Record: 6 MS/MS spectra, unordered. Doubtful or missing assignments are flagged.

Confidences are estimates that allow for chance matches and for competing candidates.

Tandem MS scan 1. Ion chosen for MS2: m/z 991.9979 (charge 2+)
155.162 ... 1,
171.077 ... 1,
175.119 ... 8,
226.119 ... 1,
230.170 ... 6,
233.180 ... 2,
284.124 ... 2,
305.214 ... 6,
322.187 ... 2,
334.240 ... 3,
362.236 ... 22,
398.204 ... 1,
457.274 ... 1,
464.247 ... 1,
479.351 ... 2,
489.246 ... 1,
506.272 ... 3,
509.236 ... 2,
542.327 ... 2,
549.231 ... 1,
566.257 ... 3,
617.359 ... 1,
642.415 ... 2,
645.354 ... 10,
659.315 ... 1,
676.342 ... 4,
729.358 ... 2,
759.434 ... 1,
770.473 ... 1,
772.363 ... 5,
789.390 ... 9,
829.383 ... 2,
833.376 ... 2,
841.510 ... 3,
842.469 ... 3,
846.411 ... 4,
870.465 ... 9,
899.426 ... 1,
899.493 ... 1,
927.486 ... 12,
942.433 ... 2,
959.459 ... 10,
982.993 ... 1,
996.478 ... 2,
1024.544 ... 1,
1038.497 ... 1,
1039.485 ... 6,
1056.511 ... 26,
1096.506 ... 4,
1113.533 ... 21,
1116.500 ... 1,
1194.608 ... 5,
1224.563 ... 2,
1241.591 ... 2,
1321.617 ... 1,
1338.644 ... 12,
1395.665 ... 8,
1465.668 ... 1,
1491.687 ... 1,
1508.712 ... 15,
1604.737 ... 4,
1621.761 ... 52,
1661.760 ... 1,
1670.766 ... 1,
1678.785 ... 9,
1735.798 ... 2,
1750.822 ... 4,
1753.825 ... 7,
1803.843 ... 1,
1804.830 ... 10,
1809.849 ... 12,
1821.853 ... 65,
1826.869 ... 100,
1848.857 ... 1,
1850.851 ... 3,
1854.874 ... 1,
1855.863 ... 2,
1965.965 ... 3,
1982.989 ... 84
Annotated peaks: [(171.077, "internal P(ox)G"), (175.119, "y1"), (226.119, "internal PQ"), (284.124, "internal P(ox)P(ox)G"), (305.214, "whole tag"), (322.187, "y2"), (334.240, "a1"), (362.236, "b1"), (457.274, "b2-H2O"), (489.246, "y4-NH3"), (506.272, "y4"), (509.236, "internal P(ox)P(ox)GPQ"), (566.257, "internal P(ox)P(ox)GPQG"), (617.359, "a4"), (645.354, "b4"), (659.315, "y6-NH3"), (676.342, "y6"), (772.363, "y7-NH3"), (789.390, "y7"), (829.383, "y8-NH3"), (842.469, "a6"), (846.411, "y8"), (870.465, "b6"), (899.493, "a7"), (927.486, "b7"), (942.433, "y9-NH3"), (959.459, "y9"), (982.993, "parent-H2O++"), (1024.544, "b8"), (1038.497, "y10-H2O"), (1039.485, "y10-NH3"), (1056.511, "y10"), (1096.506, "y11-NH3"), (1113.533, "y11"), (1194.608, "b10"), (1224.563, "y12-NH3"), (1241.591, "y12"), (1321.617, "y13-NH3"), (1338.644, "y13"), (1395.665, "y14"), (1491.687, "y15-NH3"), (1508.712, "y15"), (1604.737, "y16-NH3"), (1621.761, "y16"), (1982.989, "parent")]
Best candidate: (tmtpro)-GP(ox)P(ox)GPQGPP(ox)GP(ox)P(ox)GPSFR, likely, 75%

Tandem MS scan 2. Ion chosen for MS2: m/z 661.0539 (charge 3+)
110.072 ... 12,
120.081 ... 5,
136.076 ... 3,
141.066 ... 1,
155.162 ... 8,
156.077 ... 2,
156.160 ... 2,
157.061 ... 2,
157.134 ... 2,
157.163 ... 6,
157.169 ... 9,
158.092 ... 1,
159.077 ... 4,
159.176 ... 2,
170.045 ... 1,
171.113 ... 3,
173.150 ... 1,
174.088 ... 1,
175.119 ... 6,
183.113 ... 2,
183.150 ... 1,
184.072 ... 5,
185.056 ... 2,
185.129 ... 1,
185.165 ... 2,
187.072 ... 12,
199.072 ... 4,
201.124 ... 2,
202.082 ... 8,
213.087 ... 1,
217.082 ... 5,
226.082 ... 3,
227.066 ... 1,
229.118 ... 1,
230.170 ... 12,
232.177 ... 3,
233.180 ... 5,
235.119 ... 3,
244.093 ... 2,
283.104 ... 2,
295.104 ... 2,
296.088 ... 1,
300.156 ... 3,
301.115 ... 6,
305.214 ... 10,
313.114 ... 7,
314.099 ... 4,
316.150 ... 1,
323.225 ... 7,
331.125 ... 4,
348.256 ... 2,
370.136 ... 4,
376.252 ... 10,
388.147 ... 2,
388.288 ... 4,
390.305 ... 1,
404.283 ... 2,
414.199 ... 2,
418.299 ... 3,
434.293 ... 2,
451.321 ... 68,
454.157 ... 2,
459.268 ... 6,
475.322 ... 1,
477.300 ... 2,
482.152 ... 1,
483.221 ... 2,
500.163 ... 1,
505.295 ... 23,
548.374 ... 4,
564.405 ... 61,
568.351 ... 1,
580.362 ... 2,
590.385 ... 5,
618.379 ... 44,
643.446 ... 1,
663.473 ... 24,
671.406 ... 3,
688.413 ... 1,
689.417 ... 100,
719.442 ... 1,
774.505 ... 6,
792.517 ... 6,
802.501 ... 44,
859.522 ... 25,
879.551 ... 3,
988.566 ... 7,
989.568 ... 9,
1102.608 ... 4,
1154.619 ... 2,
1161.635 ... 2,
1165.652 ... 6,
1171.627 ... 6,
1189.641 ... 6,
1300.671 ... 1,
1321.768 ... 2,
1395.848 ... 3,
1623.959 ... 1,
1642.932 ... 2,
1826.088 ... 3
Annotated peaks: [(157.134, "internal LA-CO"), (159.077, "internal GE-CO"), (171.113, "internal LG"), (174.088, "internal NS-CO"), (184.072, "internal NS-H2O"), (185.129, "internal LA"), (187.072, "internal GE"), (199.072, "internal SE-H2O"), (201.124, "internal EV-CO"), (202.082, "internal NS"), (217.082, "internal SE"), (226.082, "internal EN-H2O"), (229.118, "internal EV"), (244.093, "internal EN"), (283.104, "internal GEN-H2O"), (300.156, "internal LGE"), (301.115, "internal GEN"), (305.214, "whole tag"), (313.114, "internal ENS-H2O"), (316.150, "internal SEV"), (331.125, "internal ENS"), (348.256, "a1"), (376.252, "b1"), (388.147, "internal GENS"), (414.199, "internal LGEN"), (434.293, "y1-NH3"), (451.321, "y1"), (477.300, "a2"), (505.295, "b2"), (564.405, "y2"), (590.385, "a3"), (618.379, "b3"), (663.473, "y3"), (671.406, "b4-H2O"), (689.417, "b4"), (774.505, "y4-H2O"), (792.517, "y4"), (802.501, "b5"), (859.522, "b6"), (879.551, "y5"), (988.566, "b7"), (1102.608, "b8"), (1161.635, "y8-H2O"), (1171.627, "b9-H2O"), (1189.641, "b9"), (1300.671, "b10-H2O")]
Best candidate: (tmtpro)-AELALGENSEVLK(tmtpro), confident, 99%
Calculated mass: 1980.1389 Da | Explained intensity: 76% | Order not shown by the fragments: none

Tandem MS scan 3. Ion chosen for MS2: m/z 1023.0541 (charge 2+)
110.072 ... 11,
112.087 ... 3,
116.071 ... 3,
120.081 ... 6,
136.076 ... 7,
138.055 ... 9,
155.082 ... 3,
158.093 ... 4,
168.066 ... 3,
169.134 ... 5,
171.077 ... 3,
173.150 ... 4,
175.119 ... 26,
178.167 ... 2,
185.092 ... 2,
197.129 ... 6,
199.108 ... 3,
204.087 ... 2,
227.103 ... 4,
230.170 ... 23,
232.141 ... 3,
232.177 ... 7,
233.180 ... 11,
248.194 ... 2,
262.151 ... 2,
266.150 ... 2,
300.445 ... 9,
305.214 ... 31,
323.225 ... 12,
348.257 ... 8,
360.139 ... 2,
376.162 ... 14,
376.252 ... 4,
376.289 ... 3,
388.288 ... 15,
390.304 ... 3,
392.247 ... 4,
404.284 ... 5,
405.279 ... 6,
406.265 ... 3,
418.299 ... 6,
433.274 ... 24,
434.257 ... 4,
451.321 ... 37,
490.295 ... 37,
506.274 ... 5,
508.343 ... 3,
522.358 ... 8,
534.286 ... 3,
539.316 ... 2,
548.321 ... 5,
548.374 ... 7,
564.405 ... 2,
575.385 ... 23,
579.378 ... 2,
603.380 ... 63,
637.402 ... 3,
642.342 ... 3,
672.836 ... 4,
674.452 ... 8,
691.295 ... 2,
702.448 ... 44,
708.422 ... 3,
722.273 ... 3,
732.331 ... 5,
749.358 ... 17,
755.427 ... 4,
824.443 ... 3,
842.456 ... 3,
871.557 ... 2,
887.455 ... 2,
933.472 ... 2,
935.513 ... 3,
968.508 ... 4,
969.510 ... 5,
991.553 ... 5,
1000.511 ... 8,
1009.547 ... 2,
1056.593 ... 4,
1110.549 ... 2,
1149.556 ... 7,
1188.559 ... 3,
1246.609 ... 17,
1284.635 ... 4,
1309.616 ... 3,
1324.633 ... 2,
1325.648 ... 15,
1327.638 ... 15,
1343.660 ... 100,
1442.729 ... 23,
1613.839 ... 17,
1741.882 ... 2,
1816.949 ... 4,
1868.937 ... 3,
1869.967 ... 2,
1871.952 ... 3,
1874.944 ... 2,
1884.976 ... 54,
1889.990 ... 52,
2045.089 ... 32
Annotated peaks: [(112.087, "Imm-R-NH3"), (155.082, "internal PG"), (158.093, "y1-NH3"), (169.134, "internal VP-CO"), (175.119, "y1"), (197.129, "internal VP"), (305.214, "whole tag"), (376.162, "y2-NH3"), (405.279, "a1"), (433.274, "b1"), (490.295, "b2"), (506.274, "y3"), (575.385, "a3"), (603.380, "b3"), (674.452, "a4"), (702.448, "b4"), (732.331, "y5-NH3"), (749.358, "y5"), (1149.556, "y9"), (1246.609, "y10"), (1325.648, "y11-H2O"), (1343.660, "y11"), (1442.729, "y12"), (2045.089, "parent")]
Best candidate: (tmtpro)-QGIVPPGLTENELW(diox)R, probable, 90%
Calculated mass: 2044.0914 Da | Explained intensity: 52% | Order not shown by the fragments: G7-E10, N11-E12, L13-W14

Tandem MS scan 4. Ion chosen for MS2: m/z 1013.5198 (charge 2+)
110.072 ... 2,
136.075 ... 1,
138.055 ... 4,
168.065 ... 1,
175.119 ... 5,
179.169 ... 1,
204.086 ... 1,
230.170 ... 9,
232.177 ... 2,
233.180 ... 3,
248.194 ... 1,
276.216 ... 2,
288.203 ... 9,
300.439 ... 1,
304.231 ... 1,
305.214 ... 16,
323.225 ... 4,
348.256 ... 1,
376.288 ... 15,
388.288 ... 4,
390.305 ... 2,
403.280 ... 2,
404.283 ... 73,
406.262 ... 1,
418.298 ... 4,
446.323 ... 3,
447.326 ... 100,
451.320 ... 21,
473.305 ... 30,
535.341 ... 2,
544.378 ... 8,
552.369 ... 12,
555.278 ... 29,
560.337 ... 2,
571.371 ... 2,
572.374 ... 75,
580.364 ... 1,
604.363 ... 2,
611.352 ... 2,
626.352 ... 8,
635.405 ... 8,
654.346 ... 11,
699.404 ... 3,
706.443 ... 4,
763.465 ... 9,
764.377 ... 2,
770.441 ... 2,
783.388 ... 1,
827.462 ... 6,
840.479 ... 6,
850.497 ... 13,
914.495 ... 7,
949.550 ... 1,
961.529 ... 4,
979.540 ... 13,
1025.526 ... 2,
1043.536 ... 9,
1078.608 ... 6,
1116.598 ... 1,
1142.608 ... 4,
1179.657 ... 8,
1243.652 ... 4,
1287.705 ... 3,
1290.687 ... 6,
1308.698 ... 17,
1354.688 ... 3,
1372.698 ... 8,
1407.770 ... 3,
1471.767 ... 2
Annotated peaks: [(305.214, "whole tag"), (376.288, "a1"), (404.283, "b1"), (451.320, "y1"), (535.341, "y2-NH3"), (552.369, "y2"), (555.278, "b2"), (626.352, "a3"), (635.405, "y3-CH4SO"), (654.346, "b3"), (699.404, "y3"), (706.443, "y4-CH4SO"), (763.465, "y5-CH4SO"), (770.441, "y4"), (783.388, "b4"), (827.462, "y5"), (850.497, "y6-CH4SO"), (914.495, "y6"), (979.540, "y7-CH4SO"), (1025.526, "y7-H2O"), (1043.536, "y7"), (1078.608, "y8-CH4SO"), (1142.608, "y8"), (1179.657, "y9-CH4SO"), (1243.652, "y9"), (1308.698, "y10-CH4SO"), (1354.688, "y10-H2O"), (1372.698, "y10"), (1407.770, "y11-CH4SO"), (1471.767, "y11")]
Best candidate: [+304.2071]-VC[+47.9847]VETVESGAM[+15.9949]TK[+304.2071], possible, 40%

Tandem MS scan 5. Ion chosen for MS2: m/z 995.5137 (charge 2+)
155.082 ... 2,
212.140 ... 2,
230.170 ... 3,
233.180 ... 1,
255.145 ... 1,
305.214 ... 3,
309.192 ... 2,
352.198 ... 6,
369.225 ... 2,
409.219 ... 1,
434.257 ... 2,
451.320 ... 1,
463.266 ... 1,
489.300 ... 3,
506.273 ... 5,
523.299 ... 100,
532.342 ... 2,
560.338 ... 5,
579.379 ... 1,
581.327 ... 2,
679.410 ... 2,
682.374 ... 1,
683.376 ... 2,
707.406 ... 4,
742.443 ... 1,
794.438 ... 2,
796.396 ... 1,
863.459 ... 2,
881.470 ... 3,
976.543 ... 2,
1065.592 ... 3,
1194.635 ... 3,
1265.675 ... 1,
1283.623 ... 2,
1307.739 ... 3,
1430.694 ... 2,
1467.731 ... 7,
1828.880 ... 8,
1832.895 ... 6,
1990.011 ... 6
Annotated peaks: [(155.082, "internal PG"), (255.145, "y2-NH3"), (305.214, "whole tag"), (352.198, "y3-NH3"), (369.225, "y3"), (409.219, "y4-NH3"), (489.300, "b2"), (506.273, "y5-NH3"), (523.299, "y5"), (532.342, "a3"), (560.338, "b3"), (679.410, "a4"), (707.406, "b4"), (794.438, "b5"), (796.396, "y8"), (863.459, "b6-H2O"), (881.470, "b6"), (976.543, "b7-H2O"), (1065.592, "b8"), (1194.635, "b9"), (1265.675, "b10"), (1283.623, "y13"), (1430.694, "y14"), (1467.731, "b12"), (1990.011, "parent")]
Best candidate: (tmtpro)-PSAFSSLAEASDPGPPR, confident, 99%
Calculated mass: 1989.0128 Da | Explained intensity: 82% | Order not shown by the fragments: P1-S2, L7-A8, S11-D12, P13-G14, P15-R17

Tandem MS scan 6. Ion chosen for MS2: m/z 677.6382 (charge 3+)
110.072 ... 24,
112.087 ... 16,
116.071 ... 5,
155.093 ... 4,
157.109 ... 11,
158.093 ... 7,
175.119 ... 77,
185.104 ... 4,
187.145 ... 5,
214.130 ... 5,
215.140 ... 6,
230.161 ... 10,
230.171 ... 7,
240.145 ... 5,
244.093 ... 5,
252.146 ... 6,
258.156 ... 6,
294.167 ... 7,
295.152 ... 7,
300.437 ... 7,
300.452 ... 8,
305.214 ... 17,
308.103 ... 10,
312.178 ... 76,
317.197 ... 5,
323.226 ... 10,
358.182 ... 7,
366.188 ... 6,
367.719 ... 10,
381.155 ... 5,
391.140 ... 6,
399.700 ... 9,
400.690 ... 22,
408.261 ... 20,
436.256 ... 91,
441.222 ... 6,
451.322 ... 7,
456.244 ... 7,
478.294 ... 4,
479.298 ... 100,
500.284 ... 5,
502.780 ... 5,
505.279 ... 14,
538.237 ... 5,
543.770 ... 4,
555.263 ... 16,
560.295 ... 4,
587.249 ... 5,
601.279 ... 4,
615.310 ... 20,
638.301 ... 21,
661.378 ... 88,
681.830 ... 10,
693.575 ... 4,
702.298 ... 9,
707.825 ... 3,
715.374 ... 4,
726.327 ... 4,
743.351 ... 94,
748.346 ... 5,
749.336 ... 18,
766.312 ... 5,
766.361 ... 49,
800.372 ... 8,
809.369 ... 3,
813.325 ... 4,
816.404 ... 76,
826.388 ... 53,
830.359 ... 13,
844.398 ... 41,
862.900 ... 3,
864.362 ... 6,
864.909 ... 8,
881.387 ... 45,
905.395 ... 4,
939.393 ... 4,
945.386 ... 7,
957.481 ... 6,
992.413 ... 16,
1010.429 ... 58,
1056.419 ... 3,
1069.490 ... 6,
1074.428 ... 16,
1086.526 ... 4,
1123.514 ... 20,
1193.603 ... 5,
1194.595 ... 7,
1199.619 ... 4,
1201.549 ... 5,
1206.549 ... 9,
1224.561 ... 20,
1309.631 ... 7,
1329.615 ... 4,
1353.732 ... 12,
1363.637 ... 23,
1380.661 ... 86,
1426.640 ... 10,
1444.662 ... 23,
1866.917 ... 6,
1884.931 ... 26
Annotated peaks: [(110.072, "Imm-H"), (112.087, "Imm-R-NH3"), (157.109, "y1-H2O"), (158.093, "y1-NH3"), (175.119, "y1"), (294.167, "y2-H2O"), (295.152, "y2-NH3"), (305.214, "whole tag"), (312.178, "y2"), (381.155, "internal NEH"), (408.261, "a1"), (436.256, "b1"), (441.222, "y3"), (500.284, "internal RTLE"), (538.237, "y4-NH3"), (543.770, "b6++"), (555.263, "y4"), (587.249, "b2"), (601.279, "b7++"), (638.301, "y5-CH4SO"), (702.298, "y5"), (726.327, "b3-NH3"), (743.351, "b3"), (766.361, "y6-CH4SO"), (813.325, "y6-NH3"), (816.404, "a4"), (826.388, "b4-H2O"), (830.359, "y6"), (844.398, "b4"), (881.387, "y7-CH4SO"), (945.386, "y7"), (957.481, "b5"), (1010.429, "y8-CH4SO"), (1056.419, "y8-H2O"), (1069.490, "b6-NH3"), (1074.428, "y8"), (1086.526, "b6"), (1123.514, "y9-CH4SO"), (1201.549, "b7"), (1224.561, "y10-CH4SO"), (1329.615, "b8"), (1380.661, "y11-CH4SO"), (1426.640, "y11-H2O"), (1444.662, "y11")]
Best candidate: [+304.2071]-MC[+47.9847]RTLEDQM[+15.9949]NEHR, possible, 40%

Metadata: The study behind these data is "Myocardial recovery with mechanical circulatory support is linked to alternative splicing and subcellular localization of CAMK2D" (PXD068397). Sample source (organism): Homo sapiens. The study seeks molecular signatures of myocardial recovery (reverse remodeling) after left ventricular assist device support in heart failure. Paired pre- and post-LVAD myocardial samples from responders and non-responders, plus non-failing control hearts, were profiled by RNA-seq and TMT proteomics and phosphoproteomics, with follow-up in rodent cardiomyocytes and engineered heart tissues. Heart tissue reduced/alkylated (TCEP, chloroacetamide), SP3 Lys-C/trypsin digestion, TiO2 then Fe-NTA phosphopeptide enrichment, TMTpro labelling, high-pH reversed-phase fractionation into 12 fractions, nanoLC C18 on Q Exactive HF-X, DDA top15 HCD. Protease: trypsin. Acquired on Q Exactive HF-X. These are deconvoluted peaks, so an ion of higher charge, the precursor included, can appear at its 1+ m/z.